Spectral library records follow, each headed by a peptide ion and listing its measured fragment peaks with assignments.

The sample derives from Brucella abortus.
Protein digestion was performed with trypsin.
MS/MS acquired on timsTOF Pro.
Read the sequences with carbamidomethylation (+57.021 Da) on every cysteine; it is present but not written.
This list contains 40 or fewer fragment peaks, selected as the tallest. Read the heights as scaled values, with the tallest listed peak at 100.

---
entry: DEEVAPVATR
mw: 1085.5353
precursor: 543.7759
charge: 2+
mass: [614.363, 713.428, 245.075, 374.121, 842.474, 860.360, 532.283, 217.083, 471.726, 474.188, 345.671, 246.178, 473.193, 458.760, 466.885, 319.661, 347.202, 522.203, 272.669, 686.363, 507.234, 418.469, 888.409, 272.165, 248.075, 442.724, 480.703, 330.165, 444.242, 657.715, 845.436, 211.154, 844.403, 216.096, 493.688, 650.829, 234.144, 449.185, 305.158, 615.403]
i: [100, 55, 29, 25, 23, 19, 9, 8, 7, 7, 7, 6, 6, 6, 6, 6, 6, 6, 6, 6, 6, 6, 6, 6, 6, 5, 5, 5, 5, 5, 5, 5, 5, 5, 5, 5, 5, 5, 5, 5]
ann: ["y6+", "y7+", "b2+", "b3+", "y8+", null, null, "a2+", null, null, null, null, "b4+", null, null, null, "y3+", null, null, null, null, null, null, "y5++", null, null, null, null, null, null, null, null, null, null, null, null, null, null, null, null]
ID confidence: confident, 99%

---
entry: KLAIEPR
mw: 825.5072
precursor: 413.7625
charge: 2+
mass: [585.338, 698.421, 255.146, 272.172, 514.290, 692.371, 340.172, 556.333, 396.738, 588.331, 515.305, 400.266, 422.203, 530.331, 375.242, 708.409, 700.425, 671.419, 405.749, 396.243, 401.217, 545.307, 566.369, 679.292, 697.410, 408.299, 447.224, 509.266, 698.489, 490.186, 550.518, 383.207, 254.160, 473.230, 699.758, 527.298, 703.164, 437.220, 272.557, 479.270]
i: [100, 50, 19, 17, 12, 10, 8, 8, 8, 8, 7, 7, 7, 7, 7, 7, 6, 6, 6, 5, 5, 5, 5, 4, 4, 4, 4, 4, 4, 4, 4, 4, 4, 3, 3, 3, 3, 3, 3, 3]
ann: ["y5+", "y6+", "y2-NH3+", "y2+", null, null, null, null, null, null, null, null, null, null, null, null, null, null, null, null, "y3+", null, null, null, null, "b4-H2O+", null, null, null, null, null, "y3-H2O+", "y2-H2O+", null, null, null, null, null, null, null]
ID confidence: confident, 99%

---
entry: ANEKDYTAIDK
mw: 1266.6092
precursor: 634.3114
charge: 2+
mass: [1267.618, 710.371, 533.266, 893.399, 576.296, 598.800, 825.408, 625.300, 604.288, 954.494, 1161.538, 625.326, 580.262, 547.306, 446.260, 558.245, 201.124, 503.749, 582.790, 552.750, 494.793, 289.182, 727.263, 1082.533, 570.265, 538.300, 552.768, 567.259, 722.356, 640.336, 698.799, 375.227, 445.123, 467.149, 604.768, 223.069, 356.178, 526.153, 542.788, 927.494]
i: [100, 7, 7, 6, 5, 5, 4, 4, 4, 4, 4, 3, 3, 3, 3, 3, 2, 2, 2, 2, 2, 2, 2, 2, 2, 2, 2, 2, 2, 2, 2, 2, 2, 2, 2, 2, 2, 2, 2, 2]
ann: ["prec+", "y6+", "y9-NH3++", "b8+", null, "y10++", "y7+", "prec-H2O++", null, null, null, null, null, "y5+", "y4+", "b5+", null, "b9++", null, "b10-NH3++", null, null, null, "y9+", null, null, null, null, null, null, null, "y3+", null, null, null, null, null, null, null, null]
ID confidence: confident, 99%

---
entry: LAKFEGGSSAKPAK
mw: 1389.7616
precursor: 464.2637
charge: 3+
mass: [802.442, 315.205, 1206.648, 514.332, 913.470, 1078.569, 347.207, 424.280, 1277.687, 931.486, 963.478, 601.377, 415.177, 590.298, 602.370, 335.138, 298.175, 258.663, 365.103, 297.189, 271.176, 1079.542, 397.546, 443.298, 432.187, 345.206, 400.215, 472.193, 583.350, 878.442, 426.574, 688.396, 556.307, 342.143, 517.767, 519.258, 466.232, 390.693, 249.124, 256.092]
i: [100, 98, 66, 51, 49, 36, 34, 31, 31, 25, 22, 19, 19, 19, 19, 17, 16, 15, 15, 14, 14, 14, 14, 14, 13, 12, 12, 12, 12, 12, 12, 12, 11, 11, 11, 11, 11, 11, 11, 11]
ann: ["y9+", "y3+", "y12+", "y5+", "y10-H2O+", "y11+", "int(AKF)", null, "y13+", "y10+", null, "y6+", null, null, null, null, "y3-NH3+", null, null, null, null, null, null, "y4+", null, null, null, null, "y6-H2O+", null, null, "y7+", null, null, null, null, "b10-NH3++", null, null, null]
ID confidence: confident, 99%

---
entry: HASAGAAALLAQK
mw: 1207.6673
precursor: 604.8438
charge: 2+
mass: [1000.569, 750.393, 431.235, 459.296, 218.149, 468.766, 328.183, 433.256, 446.243, 440.292, 314.184, 637.306, 733.370, 349.159, 842.523, 804.383, 346.210, 748.448, 864.480, 915.563, 596.838, 990.057, 308.134, 514.263, 722.399, 366.687, 696.402, 584.370, 835.474, 1071.596, 563.355, 375.696, 567.270, 702.378, 497.312, 726.414, 606.615, 855.471, 735.400, 404.159]
i: [100, 98, 85, 85, 80, 76, 72, 69, 69, 65, 64, 64, 61, 58, 58, 55, 52, 50, 49, 49, 48, 47, 44, 43, 41, 40, 40, 39, 38, 38, 36, 35, 34, 34, 33, 33, 32, 31, 29, 28]
ann: ["y11+", "b9+", null, "y4+", null, null, null, null, null, null, null, "b8+", null, "b4-H2O+", "y9+", null, "y3+", null, null, null, null, null, null, null, "a9+", "b9-H2O++", null, null, null, "y12+", null, "b9++", null, null, null, null, null, null, null, null]
ID confidence: confident, 99%